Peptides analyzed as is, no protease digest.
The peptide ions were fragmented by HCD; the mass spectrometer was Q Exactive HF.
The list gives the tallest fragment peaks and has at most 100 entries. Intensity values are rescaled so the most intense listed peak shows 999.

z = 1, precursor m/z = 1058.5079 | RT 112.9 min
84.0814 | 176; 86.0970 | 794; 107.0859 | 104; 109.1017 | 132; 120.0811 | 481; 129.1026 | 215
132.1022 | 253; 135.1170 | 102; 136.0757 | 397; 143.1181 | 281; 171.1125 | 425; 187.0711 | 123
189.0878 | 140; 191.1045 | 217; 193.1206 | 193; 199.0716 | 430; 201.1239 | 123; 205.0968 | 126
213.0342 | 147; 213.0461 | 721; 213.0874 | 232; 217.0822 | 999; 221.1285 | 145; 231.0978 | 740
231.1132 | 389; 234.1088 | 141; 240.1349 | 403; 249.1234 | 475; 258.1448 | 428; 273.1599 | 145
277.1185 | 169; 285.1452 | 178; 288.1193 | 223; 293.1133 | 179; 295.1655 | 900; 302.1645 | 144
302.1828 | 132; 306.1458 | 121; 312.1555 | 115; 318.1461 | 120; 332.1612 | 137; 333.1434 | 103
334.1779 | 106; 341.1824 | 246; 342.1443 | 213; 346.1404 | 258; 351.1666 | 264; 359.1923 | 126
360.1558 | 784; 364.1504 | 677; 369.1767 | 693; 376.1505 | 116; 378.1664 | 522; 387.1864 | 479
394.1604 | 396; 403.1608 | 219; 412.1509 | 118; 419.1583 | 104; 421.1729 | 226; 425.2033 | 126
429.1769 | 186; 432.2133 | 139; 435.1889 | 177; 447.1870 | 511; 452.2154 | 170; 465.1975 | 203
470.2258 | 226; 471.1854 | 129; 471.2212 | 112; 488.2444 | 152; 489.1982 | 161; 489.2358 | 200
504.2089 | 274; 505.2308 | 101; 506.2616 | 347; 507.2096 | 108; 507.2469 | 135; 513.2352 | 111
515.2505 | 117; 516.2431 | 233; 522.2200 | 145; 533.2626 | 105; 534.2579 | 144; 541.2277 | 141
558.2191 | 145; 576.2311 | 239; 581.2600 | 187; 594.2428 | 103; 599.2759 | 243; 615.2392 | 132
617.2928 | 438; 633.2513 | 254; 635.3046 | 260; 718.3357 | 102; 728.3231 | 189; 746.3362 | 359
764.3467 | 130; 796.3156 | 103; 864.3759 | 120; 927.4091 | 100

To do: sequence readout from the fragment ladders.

The precursor at m/z 1058.5079 with charge 1+ has a neutral mass of 1057.501 Da.

b ions in order from the N-terminus, measured from a proton (1.007):
b2 171.1125: +170.1052 = a gap that could be A + V, or G + L/I
b3 258.1448: +87.0323 = S
b4 387.1864: +129.0416 = E
b5 534.2579: +147.0715 = F
b6 635.3046: +101.0467 = T
b7 764.3467: +129.0421 = E
b8 927.4091: +163.0624 = Y
Mass difference, last b ion to MH+ minus H2O: 113.09 = L/I

These steps get as far as (170.1052 Da)SEFTEYL, leaving the gaps open. Read L as L or I.

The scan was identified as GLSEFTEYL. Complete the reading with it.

GL accounts for the 170.1052 gap (calc. 170.106).
Peptide mass: 1057.497 Da (calculated).

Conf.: 99%
Explained peaks: y1 at 132.1022, y2 at 295.1655, b2 at 171.1125, b3 at 258.1448, b4 at 387.1864, b5 at 534.2579, b6 at 635.3046, b7 at 764.3467, b8 at 927.4091, y4-H2O at 507.2469, b4-H2O at 369.1767, b5-H2O at 516.2431, b6-H2O at 617.2928, b7-H2O at 746.3362, a2 at 143.1181, a4 at 359.1923, a5 at 506.2616, internal SEF-H2O at 346.1404, internal EFT-H2O at 360.1558, internal SEF at 364.1504, internal TEY-H2O at 376.1505, internal EFT at 378.1664, internal TEY at 394.1604, internal SEFT at 465.1975, internal EFTE at 507.2096, internal FTEY at 541.2277, L/I immonium at 86.0970, F immonium at 120.0811, Y immonium at 136.0757